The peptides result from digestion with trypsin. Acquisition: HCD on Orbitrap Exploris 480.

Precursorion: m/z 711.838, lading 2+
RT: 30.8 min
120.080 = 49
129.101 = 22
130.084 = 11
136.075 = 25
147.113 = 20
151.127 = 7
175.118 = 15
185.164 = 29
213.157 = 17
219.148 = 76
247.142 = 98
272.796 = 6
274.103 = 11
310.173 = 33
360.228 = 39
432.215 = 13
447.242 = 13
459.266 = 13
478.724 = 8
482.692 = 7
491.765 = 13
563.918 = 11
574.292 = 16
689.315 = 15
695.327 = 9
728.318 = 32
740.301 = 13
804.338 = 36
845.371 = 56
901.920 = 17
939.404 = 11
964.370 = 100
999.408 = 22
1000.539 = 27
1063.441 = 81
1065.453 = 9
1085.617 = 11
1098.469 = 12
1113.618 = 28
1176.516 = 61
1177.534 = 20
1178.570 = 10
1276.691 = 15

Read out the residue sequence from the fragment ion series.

Precursor: m/z 711.838; charge: 2+; neutral mass: 1421.661 Da.

Stepping through the y ions from the C-terminus, beginning from water plus a proton (19.018):
y1 175.118: +156.100 = R
y ion 459.266: +284.148 = a gap that fits Q + R (order open)
y ion 574.292: +115.026 = D
y ion 689.315: +115.023 = D
y ion 804.338: +115.023 = D
y ion 964.370: +160.032 = C(+57.02)
y ion 1063.441: +99.071 = V
y ion 1176.516: +113.075 = L/I
Difference between MH+ and the last y ion: 246.15 = a gap that fits F + V (order open)

From a start of one proton (1.007), the b ions read from the N-terminal end:
b2 247.142: +246.135 = a gap that fits F + V (order open)
b3 360.228: +113.086 = L/I
b ion 1177.534: +817.306 = a stretch that the mass alone does not identify
Delta (MH+ - H2O - last b): 227.12 = a gap that fits A + R, or L/I + N, or Q + V (order open)

Given the precursor mass, the b ion at 1177.534 and the y ion at 459.266 break bonds that are 213.12 apart: a gap that fits G + R, or N + V (order open)
Given the precursor mass, the b ion at 1177.534 and the y ion at 175.118 break bonds that are 71.02 apart: A

These singly charged ions give only part of the sequence: (246.135 Da)LVC[+57.0215]DDD(213.12 Da)AR. I and L are not distinguished.

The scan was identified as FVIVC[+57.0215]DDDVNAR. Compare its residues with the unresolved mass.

246.135 = FV (calculated 246.137)
213.12 = VN (calculated 213.111)
Its calculated mass is 1421.661 Da, and the precursor gives 1421.661.

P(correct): 0.99
Annotation:
* 120.080 = imm F
* 175.118 = y1
* 185.164 = internal VI-CO
* 213.157 = internal VI
* 219.148 = a2
* 247.142 = b2
* 360.228 = b3
* 459.266 = y4
* 482.692 = y8++
* 574.292 = y5
* 689.315 = y6
* 804.338 = y7
* 964.370 = y8
* 1063.441 = y9
* 1176.516 = y10
* 1177.534 = b10